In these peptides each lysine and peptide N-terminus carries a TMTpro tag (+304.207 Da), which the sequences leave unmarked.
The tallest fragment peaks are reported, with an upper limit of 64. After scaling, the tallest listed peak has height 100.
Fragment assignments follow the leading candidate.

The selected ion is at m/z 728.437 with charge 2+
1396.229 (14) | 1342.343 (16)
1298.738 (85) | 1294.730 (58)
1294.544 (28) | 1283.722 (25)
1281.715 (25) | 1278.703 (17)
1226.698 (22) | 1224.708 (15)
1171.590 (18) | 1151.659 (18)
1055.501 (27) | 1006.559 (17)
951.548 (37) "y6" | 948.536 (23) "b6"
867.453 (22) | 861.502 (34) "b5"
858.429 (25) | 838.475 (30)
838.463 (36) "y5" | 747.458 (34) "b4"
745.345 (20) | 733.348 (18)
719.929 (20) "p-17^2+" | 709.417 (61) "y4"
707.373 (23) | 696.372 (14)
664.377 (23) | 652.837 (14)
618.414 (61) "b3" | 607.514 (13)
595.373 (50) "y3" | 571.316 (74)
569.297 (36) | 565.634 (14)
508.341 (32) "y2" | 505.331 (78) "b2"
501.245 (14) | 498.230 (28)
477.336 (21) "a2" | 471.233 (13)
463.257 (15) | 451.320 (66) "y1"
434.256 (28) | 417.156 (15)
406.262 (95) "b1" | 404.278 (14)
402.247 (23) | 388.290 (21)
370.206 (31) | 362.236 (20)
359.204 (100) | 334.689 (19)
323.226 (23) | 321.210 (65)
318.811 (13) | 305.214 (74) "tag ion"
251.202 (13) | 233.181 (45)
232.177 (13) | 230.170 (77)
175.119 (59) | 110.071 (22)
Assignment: TVLENSGK - 99%
Modified residues: only the fixed ones
Elemental formula: C51[13C]14H112N12[15N]4O20
Calculated mass: 1454.8590 Da
Explained intensity: 34%
Cleavages seen: 7 of 7
From protein: Glycerophosphocholine phosphodiesterase GPCPD1 (Gpcpd1, Q8C0L9)
Protein's organism: Mus musculus
Observed mass: 1454.859 Da
Order taken from the database: none

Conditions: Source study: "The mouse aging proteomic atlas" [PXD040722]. The sample was prepared from Mus musculus. The sample: strain: C57BL/6J; genotype: wild type; mixed in run: ages 6, 15, 24 and 30 months. The enzyme used for digestion was trypsin. Instrument = Orbitrap Fusion Lumos.